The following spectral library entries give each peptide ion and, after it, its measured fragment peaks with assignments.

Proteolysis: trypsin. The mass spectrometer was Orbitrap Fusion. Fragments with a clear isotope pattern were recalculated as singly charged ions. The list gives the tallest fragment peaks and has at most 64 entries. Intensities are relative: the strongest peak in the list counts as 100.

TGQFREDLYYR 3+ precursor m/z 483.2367
101.07 14 Q immonium
101.99 4
102.05 5 E immonium
110.07 6
113.68 3
120.08 59 F immonium
122.67 4
129.10 15
131.08 13 a2
136.08 34 Y immonium
143.12 4
153.81 4
156.08 3
157.10 16
158.09 6 y1-NH3
159.08 13 b2
160.04 7
169.39 4
173.13 14
174.00 3
175.12 29 y1
176.11 10
178.05 14
187.14 100
201.12 29
204.13 4
204.95 11
210.03 10
212.02 6
215.14 39
219.15 4
229.12 12
236.04 5
277.95 7
294.03 5
322.49 4
332.16 4
391.97 12
438.27 6
444.29 4
501.25 10 y3
533.30 20
581.29 5 y8^2
588.35 5
614.33 10 y4
633.37 7
652.34 53
659.27 4
668.31 6
673.83 15 y10^2
718.39 12
733.33 6
735.41 7
736.42 16
751.41 63
767.39 8
780.44 5
808.43 6
1115.53 4
Estimated confidence: 99%